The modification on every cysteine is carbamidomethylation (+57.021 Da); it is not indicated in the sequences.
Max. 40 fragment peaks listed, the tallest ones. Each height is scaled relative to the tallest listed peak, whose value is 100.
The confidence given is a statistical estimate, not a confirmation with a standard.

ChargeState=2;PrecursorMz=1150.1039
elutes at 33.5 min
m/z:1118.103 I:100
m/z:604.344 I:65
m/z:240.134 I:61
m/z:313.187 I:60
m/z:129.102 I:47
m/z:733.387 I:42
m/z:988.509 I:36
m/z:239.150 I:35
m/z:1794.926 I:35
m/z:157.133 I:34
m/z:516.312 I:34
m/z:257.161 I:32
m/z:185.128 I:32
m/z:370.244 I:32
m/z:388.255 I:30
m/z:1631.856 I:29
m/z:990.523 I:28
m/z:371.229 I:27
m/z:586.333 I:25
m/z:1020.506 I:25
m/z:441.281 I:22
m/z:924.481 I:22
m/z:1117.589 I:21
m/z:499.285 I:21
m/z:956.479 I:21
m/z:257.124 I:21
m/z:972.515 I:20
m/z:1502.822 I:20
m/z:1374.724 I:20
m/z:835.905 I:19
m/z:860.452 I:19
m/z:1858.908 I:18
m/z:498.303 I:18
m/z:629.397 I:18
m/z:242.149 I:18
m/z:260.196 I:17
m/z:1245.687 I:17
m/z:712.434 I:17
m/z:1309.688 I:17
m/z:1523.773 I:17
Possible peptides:
* ALQKYEKEKFEEM[Oxidation]IQQIK | 99%
Formula: C103H167N25O32S
Mass error: +0.1 ppm
Explained intensity: 86%
Bonds covered: 11 of 17
Residues the ladder does not order: A1-L2, K7-E8, K9-E12, I17-K18
Peaks accounted for:
m/z:1118.103 I:100 id:precursor-CH4SO++
m/z:604.344 I:65 id:b5
m/z:240.134 I:61 id:n/a
m/z:313.187 I:60 id:b3
m/z:129.102 I:47 id:y1-H2O
m/z:733.387 I:42 id:b6
m/z:988.509 I:36 id:n/a
m/z:239.150 I:35 id:n/a
m/z:1794.926 I:35 id:y14-CH4SO
m/z:157.133 I:34 id:a2
m/z:516.312 I:34 id:y4
m/z:257.161 I:32 id:int QK
m/z:185.128 I:32 id:b2
m/z:370.244 I:32 id:y3-H2O
m/z:388.255 I:30 id:y3
m/z:1631.856 I:29 id:y13-CH4SO
m/z:990.523 I:28 id:b8
m/z:371.229 I:27 id:y3-NH3
m/z:586.333 I:25 id:b5-H2O
m/z:1020.506 I:25 id:b16++
m/z:441.281 I:22 id:b4
m/z:924.481 I:22 id:n/a
m/z:1117.589 I:21 id:y9-CH4SO
m/z:499.285 I:21 id:y4-NH3
m/z:956.479 I:21 id:b15++
m/z:257.124 I:21 id:int QQ
m/z:972.515 I:20 id:b8-H2O
m/z:1502.822 I:20 id:y12-CH4SO
m/z:1374.724 I:20 id:y11-CH4SO
m/z:835.905 I:19 id:b13++
m/z:860.452 I:19 id:n/a
m/z:1858.908 I:18 id:y14
m/z:498.303 I:18 id:y4-H2O
m/z:629.397 I:18 id:y5
m/z:242.149 I:18 id:int LQ
m/z:260.196 I:17 id:y2
m/z:1245.687 I:17 id:y10-CH4SO
m/z:712.434 I:17 id:y6-CH4SO
m/z:1309.688 I:17 id:y10
m/z:1523.773 I:17 id:b12

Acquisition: Material from Homo sapiens was analysed. Experimental condition: clinical group: histologically normal; time: fetal; material: testis; extract: basic reversed-phase peptide fractionation; method: basic reversed-phase fractionation, LTQ Orbitrap Elite; fraction: 09. The digest was prepared with trypsin. The fragments were produced by HCD.